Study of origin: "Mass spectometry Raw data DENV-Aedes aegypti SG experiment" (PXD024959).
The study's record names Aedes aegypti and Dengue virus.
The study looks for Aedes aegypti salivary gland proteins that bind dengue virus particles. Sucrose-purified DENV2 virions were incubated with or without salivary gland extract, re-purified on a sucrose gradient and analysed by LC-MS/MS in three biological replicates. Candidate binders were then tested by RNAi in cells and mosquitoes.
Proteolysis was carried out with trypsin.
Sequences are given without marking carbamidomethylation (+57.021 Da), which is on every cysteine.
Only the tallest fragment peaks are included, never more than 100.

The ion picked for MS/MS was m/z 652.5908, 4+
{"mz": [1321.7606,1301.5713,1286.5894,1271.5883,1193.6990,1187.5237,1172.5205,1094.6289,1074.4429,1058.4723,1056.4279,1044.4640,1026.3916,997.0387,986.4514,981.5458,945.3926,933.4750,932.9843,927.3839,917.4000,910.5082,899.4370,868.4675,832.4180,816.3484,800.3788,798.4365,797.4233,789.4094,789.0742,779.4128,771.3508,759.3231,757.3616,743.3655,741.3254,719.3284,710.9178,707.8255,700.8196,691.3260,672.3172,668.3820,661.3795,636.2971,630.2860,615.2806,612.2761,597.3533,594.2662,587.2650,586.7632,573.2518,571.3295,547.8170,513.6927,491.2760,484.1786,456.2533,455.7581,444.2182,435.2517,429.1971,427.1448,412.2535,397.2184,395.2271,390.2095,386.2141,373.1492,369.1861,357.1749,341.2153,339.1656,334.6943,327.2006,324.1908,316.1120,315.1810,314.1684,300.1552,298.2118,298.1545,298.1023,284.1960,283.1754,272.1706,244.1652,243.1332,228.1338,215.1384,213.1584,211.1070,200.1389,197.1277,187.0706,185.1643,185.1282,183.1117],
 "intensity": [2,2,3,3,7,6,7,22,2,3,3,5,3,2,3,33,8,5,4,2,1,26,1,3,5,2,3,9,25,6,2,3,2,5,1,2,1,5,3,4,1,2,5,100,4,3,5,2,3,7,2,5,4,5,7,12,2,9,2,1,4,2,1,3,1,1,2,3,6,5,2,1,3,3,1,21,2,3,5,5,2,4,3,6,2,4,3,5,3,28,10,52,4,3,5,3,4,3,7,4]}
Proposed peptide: LEGEWKEGEEVQVLALEPGKNPR (almost certain, 99%)
Modified residues: none | Elemental formula: C115H183N31O38 | Mass error: +0.0 ppm | Share of listed intensity explained: 77% | Cleavages seen: 18 of 22 | Observed mass: 2606.334 Da
Fragment assignments:
y2 +PR	272.1706
y3 +N	386.2141
y5 +GK	571.3295
y6 +P	668.3820
y6++	334.6943
y7 +E	797.4233
y8 +L	910.5082
y8++	455.7581
y9 +A	981.5458
y9++	491.2760
y10 +L	1094.6289
y10++	547.8170
y11 +V	1193.6990
y11++	597.3533
y12 +Q	1321.7606
y12++	661.3795
y13++ +V	710.9178
y16++ +GEE	868.4675
y17++ +E	932.9843
y18++ +K	997.0387
y21+++ +GEW	789.0742
b2 +LE	243.1332
b3 +G	300.1552
b4 +E	429.1971
b5 +W	615.2806
b6 +K	743.3655
b9 +EGE	1058.4723
b10 +E	1187.5237
b10++	594.2662
b11 +V	1286.5894
b12++ +Q	707.8255
b13++ +V	757.3616
y3-NH3	369.1861
y7-H2O	779.4128
y7-H2O++	390.2095
a2	215.1384
int LA	185.1282
int VL-CO	185.1643
int EG	187.0706
int VQ-CO	200.1389
int VL	213.1584
int VQ	228.1338
int PGK	283.1754
int VLA	284.1960
int EGE-H2O	298.1023
int LAL	298.2118
int ALE	314.1684
int WK	315.1810
int EGE	316.1120
int VQV	327.2006
int EVQ-H2O	339.1656
int QVL	341.2153
int EVQ	357.1749
int GEW	373.1492
int PGKN	397.2184
int QVLA	412.2535
y21+++ M+1	789.4094